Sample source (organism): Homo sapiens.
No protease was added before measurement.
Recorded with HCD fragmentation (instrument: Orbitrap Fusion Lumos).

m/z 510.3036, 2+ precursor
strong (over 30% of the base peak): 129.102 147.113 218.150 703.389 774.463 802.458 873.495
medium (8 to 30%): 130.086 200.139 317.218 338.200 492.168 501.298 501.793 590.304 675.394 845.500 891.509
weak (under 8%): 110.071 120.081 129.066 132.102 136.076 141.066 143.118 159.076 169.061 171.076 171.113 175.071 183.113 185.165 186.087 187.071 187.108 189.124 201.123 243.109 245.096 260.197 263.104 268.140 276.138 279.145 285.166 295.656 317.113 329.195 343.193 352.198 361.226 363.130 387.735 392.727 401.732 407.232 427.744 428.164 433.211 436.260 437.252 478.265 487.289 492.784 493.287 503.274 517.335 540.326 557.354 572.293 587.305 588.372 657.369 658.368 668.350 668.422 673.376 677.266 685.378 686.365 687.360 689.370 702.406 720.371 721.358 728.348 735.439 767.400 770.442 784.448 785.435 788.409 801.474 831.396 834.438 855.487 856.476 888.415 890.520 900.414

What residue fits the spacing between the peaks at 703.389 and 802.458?
Subtraction gives 99.069, which matches the residue mass of valine (V) (99.068).

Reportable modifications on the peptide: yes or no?
Negative.

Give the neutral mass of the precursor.
1018.593 Da, the result of (m/z minus 1.00728) times 2.

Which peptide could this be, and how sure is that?
QRFASIVAK - 0.99

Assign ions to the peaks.
120.081 immonium F; 129.102 y1-H2O; 130.086 y1-NH3; 141.066 internal AS-H2O; 143.118 internal VA-CO; 147.113 y1; 159.076 internal AS; 171.113 internal VA; 200.139 y2-H2O; 201.123 y2-NH3; 218.150 y2; 268.140 b2-NH3; 285.166 b2; 295.656 b5++; 317.218 y3; 343.193 b6-H2O++; 352.198 b6++; 392.727 b7-H2O++; 401.732 b7++; 437.252 b8++; 501.298 precursor-H2O++; 501.793 precursor-NH3++; 503.274 b4; 517.335 y5; 572.293 b5-H2O; 588.372 y6; 590.304 b5; 675.394 a6; 685.378 b6-H2O; 686.365 b6-NH3; 703.389 b6; 735.439 y7; 774.463 a7; 784.448 b7-H2O; 785.435 b7-NH3; 802.458 b7; 845.500 a8; 855.487 b8-H2O; 873.495 b8

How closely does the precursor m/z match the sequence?
The error is +0.3 ppm relative to the theoretical m/z of 510.3035.